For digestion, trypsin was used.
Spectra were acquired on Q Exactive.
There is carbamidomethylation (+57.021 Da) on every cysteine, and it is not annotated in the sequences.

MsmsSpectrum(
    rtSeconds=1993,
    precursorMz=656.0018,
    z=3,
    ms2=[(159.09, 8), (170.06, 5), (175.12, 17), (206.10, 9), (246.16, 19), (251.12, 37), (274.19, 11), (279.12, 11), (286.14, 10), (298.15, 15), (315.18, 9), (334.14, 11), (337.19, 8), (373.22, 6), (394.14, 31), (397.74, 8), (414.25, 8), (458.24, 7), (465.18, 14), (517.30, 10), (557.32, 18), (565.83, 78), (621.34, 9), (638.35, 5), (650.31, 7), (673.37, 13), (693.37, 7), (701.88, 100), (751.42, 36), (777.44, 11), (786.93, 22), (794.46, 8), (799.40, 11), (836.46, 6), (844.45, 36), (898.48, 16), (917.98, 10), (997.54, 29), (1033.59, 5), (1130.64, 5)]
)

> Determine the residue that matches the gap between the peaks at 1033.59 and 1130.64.
The gap comes to 97.05. The residue that fits is proline (P), residue mass 97.05.

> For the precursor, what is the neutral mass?
That works out to 1964.984 Da: (m/z − 1.00728) × 3.

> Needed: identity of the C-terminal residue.
Arginine, i.e. R.

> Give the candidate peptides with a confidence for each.
MFDAVGSQPPAAPPARPTR
ID confidence: 0.99
Other candidates: none found

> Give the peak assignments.
175.12 y1 | 251.12 a2 | 279.12 b2 | 286.14 int DAV | 334.14 int FDA | 337.19 int PPAA | 373.22 y3 | 394.14 b3 | 397.74 y7^2+ | 465.18 b4 | 517.30 y10^2+ | 557.32 y11-17^2+ | 565.83 y11^2+ | 621.34 y12-17^2+ | 673.37 y13^2+ | 693.37 y14-17^2+ | 701.88 y14^2+ | 751.42 y15^2+ | 777.44 y7-17 | 786.93 y16^2+ | 794.46 y7 | 844.45 y17^2+ | 917.98 y18^2+ | 1033.59 y10 | 1130.64 y11
Likely interfering peptide: WKVVNNIPDAR, 2+, precursor 656.36. Ions: 246.16 y2 | 315.18 b2 | 414.25 b3 | 458.24 y4 | 799.40 y7 | 898.48 y8 | 997.54 y9